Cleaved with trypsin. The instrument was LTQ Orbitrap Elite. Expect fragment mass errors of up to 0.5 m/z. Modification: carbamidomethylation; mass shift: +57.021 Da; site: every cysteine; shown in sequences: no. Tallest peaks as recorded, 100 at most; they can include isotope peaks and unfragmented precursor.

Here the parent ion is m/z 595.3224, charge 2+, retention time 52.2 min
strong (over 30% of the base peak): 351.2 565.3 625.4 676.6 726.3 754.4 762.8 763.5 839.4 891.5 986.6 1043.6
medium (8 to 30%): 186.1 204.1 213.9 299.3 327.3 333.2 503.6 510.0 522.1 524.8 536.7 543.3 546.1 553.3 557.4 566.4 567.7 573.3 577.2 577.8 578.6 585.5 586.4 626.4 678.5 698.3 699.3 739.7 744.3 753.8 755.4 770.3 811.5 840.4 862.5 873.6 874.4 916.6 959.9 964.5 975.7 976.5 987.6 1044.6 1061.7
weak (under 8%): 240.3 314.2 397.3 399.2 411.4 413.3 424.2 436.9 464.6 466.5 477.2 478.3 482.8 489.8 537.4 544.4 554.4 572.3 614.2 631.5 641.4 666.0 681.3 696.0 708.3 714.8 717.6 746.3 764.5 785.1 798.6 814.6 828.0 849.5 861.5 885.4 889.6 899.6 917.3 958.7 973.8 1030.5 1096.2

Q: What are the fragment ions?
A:
y_2-H2O: 186.1
y_2: 204.1
b_3: 299.3
y_3-H2O: 333.2
y_3: 351.2
y_5: 565.3
y_5 isotope: 566.4
precursor-H2O^2+: 586.4
b_7: 625.4
b_7 isotope: 626.4
b_8-H2O: 708.3
b_8: 726.3
a_9: 811.5
b_9: 839.4
b_9 isotope: 840.4
y_9: 891.5
b_10: 986.6
b_10 isotope: 987.6
y_10-NH3: 1030.5
b_11: 1043.6
b_11 isotope: 1044.6

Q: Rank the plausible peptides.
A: {"AARPGGDTIFGK": "firm"}

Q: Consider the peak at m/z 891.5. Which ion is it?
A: The identity of the m/z 891.5 peak is y_9: the last 9 residues (PGGDTIFGK), charge 1+.

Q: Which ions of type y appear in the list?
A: y2, y3, y5 and y9.